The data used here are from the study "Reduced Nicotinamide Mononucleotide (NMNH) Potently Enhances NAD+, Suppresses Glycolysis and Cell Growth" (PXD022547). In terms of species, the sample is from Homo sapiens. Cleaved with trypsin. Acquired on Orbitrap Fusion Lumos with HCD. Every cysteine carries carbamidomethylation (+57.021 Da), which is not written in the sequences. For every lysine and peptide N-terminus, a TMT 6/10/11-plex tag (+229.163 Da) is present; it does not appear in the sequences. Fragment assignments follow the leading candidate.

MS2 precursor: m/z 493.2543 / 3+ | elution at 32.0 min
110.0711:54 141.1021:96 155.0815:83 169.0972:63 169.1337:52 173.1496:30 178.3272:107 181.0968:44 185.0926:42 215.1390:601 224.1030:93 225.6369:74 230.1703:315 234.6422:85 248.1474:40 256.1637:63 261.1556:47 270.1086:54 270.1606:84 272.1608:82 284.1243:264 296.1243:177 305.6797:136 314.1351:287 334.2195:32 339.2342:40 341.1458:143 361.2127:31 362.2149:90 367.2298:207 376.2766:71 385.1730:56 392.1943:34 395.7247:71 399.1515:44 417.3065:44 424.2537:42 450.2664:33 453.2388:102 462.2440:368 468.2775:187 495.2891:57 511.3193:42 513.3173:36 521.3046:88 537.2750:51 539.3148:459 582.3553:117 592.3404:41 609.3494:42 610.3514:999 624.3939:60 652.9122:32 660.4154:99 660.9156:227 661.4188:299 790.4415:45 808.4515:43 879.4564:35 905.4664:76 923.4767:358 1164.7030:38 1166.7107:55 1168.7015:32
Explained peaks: 215.1390 [y2]; 272.1608 [y3]; 367.2298 [b1]; 468.2775 [b2]; 234.6422 [b2^2]; 539.3148 [b3]; 270.1606 [b3^2]; 610.3514 [b4]; 305.6797 [b4^2]; 808.4515 [b6]; 923.4767 [b7]; 462.2440 [b7^2]; 450.2664 [b2-18]; 225.6369 [b2-18^2]; 521.3046 [b3-18]; 261.1556 [b3-18^2]; 592.3404 [b4-18]; 790.4415 [b6-18]; 395.7247 [b6-18^2]; 905.4664 [b7-18]; 453.2388 [b7-18^2]; 339.2342 [a1]; 511.3193 [a3]; 582.3553 [a4]; 141.1021 [int AP-28]; 155.0815 [int GP]; 169.0972 [int AP]; 270.1086 [int DGP]; 284.1243 [int DPA]; 296.1243 [int PTD-18]; 314.1351 [int PTD]; 341.1458 [int PADG]; 385.1730 [int APTD]; 399.1515 [int DPAD]; 110.0711 [imm H]; 230.1703 [tag ion]
Proposed sequence: HTAAPTDPADGPV
Confidence: 0.99
Other contenders: none found
Modified residues: only the fixed ones
Elemental formula: C61[13C]4H101N16[15N]O22
Precursor mass error: -0.1 ppm
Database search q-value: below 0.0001
Measured neutral mass: 1476.741 Da
Order taken from the database: P5-T6, P8-D10, P12-V13